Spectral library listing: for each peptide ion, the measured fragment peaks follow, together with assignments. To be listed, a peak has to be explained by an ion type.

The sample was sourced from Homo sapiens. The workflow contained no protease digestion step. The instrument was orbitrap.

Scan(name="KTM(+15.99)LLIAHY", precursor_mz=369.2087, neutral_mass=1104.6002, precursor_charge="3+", mz_values=[84.082,86.097,101.108,110.072,136.076,181.109,182.082,189.097,209.104,233.132,249.091,261.127,301.131,313.188,319.141,322.188,360.159,362.175,372.168,377.186,390.178,426.272,462.275,472.262,473.248,490.270,503.260,575.356,603.351,616.344,1105.614], intensity_values=[119,999,19,268,41,28,18,15,174,15,48,38,55,35,319,149,18,85,15,112,153,53,110,36,19,205,178,14,24,16,127], ann=["imm K-NH3","imm L/I","a1","imm H","imm Y","internal AH-CO","y1","b3^2+","internal AH","internal M(+15.99)L-CO","internal TM(+15.99)","internal M(+15.99)L","y2-H2O","b3-CH4SO","y2","internal IAH","b3-NH3","internal TM(+15.99)L","y3-H2O","b3","y3","b4-CH4SO","a4","b4-H2O","b4-NH3","b4","y4","a5","b5","y5","prec"])
Estimated confidence: very strong, 99%

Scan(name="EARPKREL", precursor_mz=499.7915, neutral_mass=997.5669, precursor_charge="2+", mz_values=[70.063,84.080,86.096,112.087,357.189,642.395,721.416,738.439,850.457,852.509,869.537,998.575], intensity_values=[18,26,20,12,26,58,10,29,29,16,135,999], ann=["imm P","imm K-NH3","imm L/I","imm R-NH3","b3","y5","b6-NH3","b6","b7-NH3","y7-NH3","y7","prec"])
Estimated confidence: very strong, 99%

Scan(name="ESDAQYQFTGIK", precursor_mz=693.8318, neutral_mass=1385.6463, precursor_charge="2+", mz_values=[101.070,102.055,120.081,129.102,130.086,136.075,147.113,159.076,187.071,189.087,199.072,200.103,203.066,217.081,274.103,276.136,292.129,306.144,314.098,315.130,317.217,332.108,385.134,402.162,418.266,483.756,513.194,565.332,675.382,676.262,676.364,838.431,856.455,966.508,967.489,984.510,1038.533,1170.571], intensity_values=[118,81,95,123,87,196,184,72,75,100,119,100,30,45,27,17,56,17,343,43,170,108,246,73,226,57,67,378,33,40,124,25,999,22,366,334,20,152], ann=["imm Q","a1","imm F","y1-H2O","y1-NH3","imm Y","y1","internal TG","internal DA","a2","b2-H2O","internal AQ","internal SD","b2","internal SDA","internal QF","internal QY","internal FTG","b3-H2O","internal DAQ","y3","b3","b4-H2O","internal SDAQ","y4","y8-H2O^2+","b5-H2O","y5","y6-H2O","b6-H2O","y6-NH3","y7-H2O","y7","y8-H2O","y8-NH3","y8","y9-NH3","y10"])
Estimated confidence: very strong, 99%

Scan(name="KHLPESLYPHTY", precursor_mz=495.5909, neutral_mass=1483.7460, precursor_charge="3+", mz_values=[110.072,136.076,173.129,182.081,199.071,199.108,201.124,207.126,217.081,223.156,227.103,235.119,239.115,249.134,251.150,266.162,283.131,314.135,318.156,336.168,337.682,346.695,361.235,362.221,379.243,398.182,402.178,420.189,427.223,499.232,517.241,605.349,662.287,674.363,680.302,692.376,787.437,793.391,805.463,880.418,968.521,1484.749], intensity_values=[384,999,153,211,19,67,27,52,14,28,152,931,137,65,121,102,151,93,15,92,20,18,101,101,247,33,271,329,31,379,482,29,29,123,114,166,38,16,171,37,18,527], ann=["imm H","imm Y","internal SL-CO","y1","internal ES-H2O","internal PE-CO","internal SL","internal PH-CO","internal ES","internal HL-CO","internal PE","internal PH","internal HT","b2-NH3","internal HL","b2","y2","internal PES","internal PHT-H2O","internal PHT","b6-H2O^2+","b6^2+","b3-H2O","b3-NH3","b3","internal YPH","y3-H2O","y3","internal LPES","y4-H2O","y4","b5","y5-H2O","b6-H2O","y5","b6","b7-H2O","y6","b7","y7","b8","prec"])
Estimated confidence: very strong, 99%

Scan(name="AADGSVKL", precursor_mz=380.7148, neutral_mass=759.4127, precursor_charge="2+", mz_values=[72.082,84.082,86.097,88.040,101.108,115.087,132.102,143.082,159.076,187.072,228.172,242.078,243.171,244.096,258.108,260.088,260.198,331.123,345.194,359.157,359.266,446.294,485.310,503.319,600.335,618.346,671.371,689.386], intensity_values=[142,330,435,100,14,999,84,618,32,36,87,82,32,14,43,134,435,15,19,38,52,13,15,152,45,337,20,104], ann=["imm V","imm K-NH3","imm L/I","imm D","imm K","a2","y1","b2","internal AD-CO","internal AD","internal VK","internal DGS-H2O","y2-NH3","internal ADG","b3","internal DGS","y2","internal ADGS","y7^2+","internal DGSV","y3","y4","y5-H2O","y5","y6-H2O","y6","y7-H2O","y7"])
Estimated confidence: very strong, 99%